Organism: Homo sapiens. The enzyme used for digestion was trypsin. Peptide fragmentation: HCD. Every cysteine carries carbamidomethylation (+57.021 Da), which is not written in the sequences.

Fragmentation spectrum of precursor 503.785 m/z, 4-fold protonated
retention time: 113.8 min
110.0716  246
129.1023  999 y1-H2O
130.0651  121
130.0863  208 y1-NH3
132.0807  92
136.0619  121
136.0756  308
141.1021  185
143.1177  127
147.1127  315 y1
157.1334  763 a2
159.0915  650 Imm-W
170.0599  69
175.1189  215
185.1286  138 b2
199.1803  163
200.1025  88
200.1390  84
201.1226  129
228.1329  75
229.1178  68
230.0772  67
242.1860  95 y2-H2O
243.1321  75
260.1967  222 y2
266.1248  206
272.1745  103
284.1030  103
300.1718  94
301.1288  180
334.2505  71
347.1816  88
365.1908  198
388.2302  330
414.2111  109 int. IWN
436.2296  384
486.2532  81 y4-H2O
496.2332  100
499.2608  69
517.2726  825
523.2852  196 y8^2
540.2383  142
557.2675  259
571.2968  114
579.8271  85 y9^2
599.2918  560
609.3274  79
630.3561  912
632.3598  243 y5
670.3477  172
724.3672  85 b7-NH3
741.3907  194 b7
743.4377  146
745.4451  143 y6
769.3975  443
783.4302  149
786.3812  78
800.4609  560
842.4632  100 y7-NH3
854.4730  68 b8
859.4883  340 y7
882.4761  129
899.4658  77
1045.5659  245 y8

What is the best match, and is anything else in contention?
ALKAQNDLIWNIKDELK, probability 99%

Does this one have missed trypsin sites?
The peptide has 2, after K3 and K13.

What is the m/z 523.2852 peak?
The annotation at m/z 523.2852 is y8^2, which stands for the last 8 residues (WNIKDELK), charge 2+.